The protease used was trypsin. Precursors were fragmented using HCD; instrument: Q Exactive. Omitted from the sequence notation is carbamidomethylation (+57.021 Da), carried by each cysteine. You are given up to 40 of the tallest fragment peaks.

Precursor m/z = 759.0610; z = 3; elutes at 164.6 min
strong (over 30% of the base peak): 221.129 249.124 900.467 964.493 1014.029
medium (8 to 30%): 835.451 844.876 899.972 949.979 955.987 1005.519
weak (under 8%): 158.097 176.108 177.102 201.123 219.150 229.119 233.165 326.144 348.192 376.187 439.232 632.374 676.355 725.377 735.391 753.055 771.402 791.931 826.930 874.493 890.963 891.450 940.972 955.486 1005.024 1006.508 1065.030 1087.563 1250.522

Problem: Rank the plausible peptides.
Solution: {"TFVEESIYREFLERTVEK": 0.99}

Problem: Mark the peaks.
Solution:
201.123	internal SI
221.129	a2
229.119	internal VE
249.124	b2
348.192	b3
376.187	internal FVE
632.374	y5
676.355	y16 3+
725.377	y17 3+
735.391	y11 2+
753.055	p-H2O 3+
791.931	y12 2+
826.930	y13-NH3 2+
835.451	y13 2+
874.493	y7
890.963	y14-H2O 2+
891.450	b14-H2O 2+
899.972	y14 2+
900.467	y14 2+ M+1
955.486	y15-H2O 2+
955.987	y15-NH3 2+
964.493	y15 2+
1005.024	y16-H2O 2+
1005.519	y16-NH3 2+
1014.029	y16 2+
1065.030	b17 2+
1087.563	y17 2+